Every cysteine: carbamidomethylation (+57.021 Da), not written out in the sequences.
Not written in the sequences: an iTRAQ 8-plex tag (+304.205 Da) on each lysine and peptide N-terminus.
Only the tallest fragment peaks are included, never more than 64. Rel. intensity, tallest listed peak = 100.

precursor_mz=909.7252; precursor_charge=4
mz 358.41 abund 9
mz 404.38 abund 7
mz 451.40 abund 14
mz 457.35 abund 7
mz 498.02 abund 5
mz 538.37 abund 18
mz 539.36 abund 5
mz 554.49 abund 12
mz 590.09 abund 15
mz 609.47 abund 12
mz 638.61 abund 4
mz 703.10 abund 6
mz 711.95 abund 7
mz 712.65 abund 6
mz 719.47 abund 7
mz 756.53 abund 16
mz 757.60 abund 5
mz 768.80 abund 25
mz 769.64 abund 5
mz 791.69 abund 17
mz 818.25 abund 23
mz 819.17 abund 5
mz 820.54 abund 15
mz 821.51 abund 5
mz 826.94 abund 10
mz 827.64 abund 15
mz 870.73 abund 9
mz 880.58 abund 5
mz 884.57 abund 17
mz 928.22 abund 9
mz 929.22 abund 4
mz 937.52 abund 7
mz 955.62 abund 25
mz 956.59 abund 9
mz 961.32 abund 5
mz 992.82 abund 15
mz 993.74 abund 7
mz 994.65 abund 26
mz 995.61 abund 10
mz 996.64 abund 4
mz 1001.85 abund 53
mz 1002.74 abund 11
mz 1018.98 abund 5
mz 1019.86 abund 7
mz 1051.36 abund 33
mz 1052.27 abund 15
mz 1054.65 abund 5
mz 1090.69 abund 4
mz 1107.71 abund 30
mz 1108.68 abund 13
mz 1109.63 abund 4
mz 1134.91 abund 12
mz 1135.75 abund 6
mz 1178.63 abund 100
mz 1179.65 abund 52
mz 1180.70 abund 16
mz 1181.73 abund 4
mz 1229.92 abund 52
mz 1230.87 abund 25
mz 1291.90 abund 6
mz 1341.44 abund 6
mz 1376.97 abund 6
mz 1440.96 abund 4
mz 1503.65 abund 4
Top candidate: VSM[Oxidation]ELGGLAPFIVFDSANVDQAVAGAM[Oxidation]ASK
How sure: 99%
Mods: oxidation on M3 and oxidation on M27
Molecular formula: C146[13C]14H259N39[15N]2O50S2
Error: -3.3 ppm
Explained intensity: 72%
Backbone bonds with an ion: 19 of 29
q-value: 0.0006
Observed mass: 3634.872 Da
Residues whose order the peaks leave open: S2-L5, L8-A9, P10-I12, N18-V19, D20-A22
Peak labels: 404.38 [b1]; 451.40 [y1]; 538.37 [y2]; 539.36 [y2 iso1]; 554.49 [b8++ or y9-H2O++]; 590.09 [b9++]; 609.47 [y3]; 756.53 [y4]; 757.60 [y4 iso1]; 791.69 [y13++]; 818.25 [b13++ or y14-H2O++]; 826.94 [y14++]; 827.64 [y5]; 870.73 [y15++]; 880.58 [b5]; 884.57 [y6]; 928.22 [y16++]; 955.62 [y7]; 956.59 [y7 iso1]; 992.82 [b16++ or y17-H2O++]; 994.65 [b7]; 995.61 [b7 iso1]; 1001.85 [y17++]; 1051.36 [y18++]; 1054.65 [y8]; 1107.71 [b8 or y19++]; 1134.91 [b19++]; 1178.63 [b9]; 1179.65 [b9 iso1]; 1229.92 [y21++]; 1291.90 [b22++]; 1376.97 [b24++]; 1440.96 [b26++]

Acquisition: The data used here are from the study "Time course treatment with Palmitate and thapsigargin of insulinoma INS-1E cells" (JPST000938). Sample from Rattus rattus. Protease: trypsin. Instrument: LTQ Orbitrap Velos; fragmentation: CID. Expect fragment mass errors of up to 0.5 m/z.